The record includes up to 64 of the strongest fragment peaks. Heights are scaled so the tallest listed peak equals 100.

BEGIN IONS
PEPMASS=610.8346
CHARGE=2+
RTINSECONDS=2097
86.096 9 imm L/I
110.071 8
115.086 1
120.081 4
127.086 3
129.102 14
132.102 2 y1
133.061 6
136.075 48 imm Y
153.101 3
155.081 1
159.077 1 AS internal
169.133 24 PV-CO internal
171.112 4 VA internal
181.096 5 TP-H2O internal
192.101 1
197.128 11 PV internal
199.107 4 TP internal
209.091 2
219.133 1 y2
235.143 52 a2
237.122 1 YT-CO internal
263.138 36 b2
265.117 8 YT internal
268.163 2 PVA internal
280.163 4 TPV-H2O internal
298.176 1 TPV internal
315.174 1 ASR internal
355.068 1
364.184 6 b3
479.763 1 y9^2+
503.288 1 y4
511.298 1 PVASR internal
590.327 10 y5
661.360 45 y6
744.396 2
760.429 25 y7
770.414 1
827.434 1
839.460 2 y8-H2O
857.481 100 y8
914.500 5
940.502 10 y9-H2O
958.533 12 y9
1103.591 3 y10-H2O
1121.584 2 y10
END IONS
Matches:
* VYTPVASRQSL: confident
Formula: C54H89N15O17
Monoisotopic mass: 1219.6561 Da
Precursor error: -1.2 ppm
Matched intensity: 89%
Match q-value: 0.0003
From protein: E3 ubiquitin-protein ligase RAD18 (RAD18, Q9NS91)
Protein positions: 116-126
Species: Homo sapiens
Order taken from the database: R8-Q9

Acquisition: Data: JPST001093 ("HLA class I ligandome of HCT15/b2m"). Sample species: Homo sapiens. The peptides under study were measured in the absence of a protease digestion step. Analysis was carried out on Q Exactive.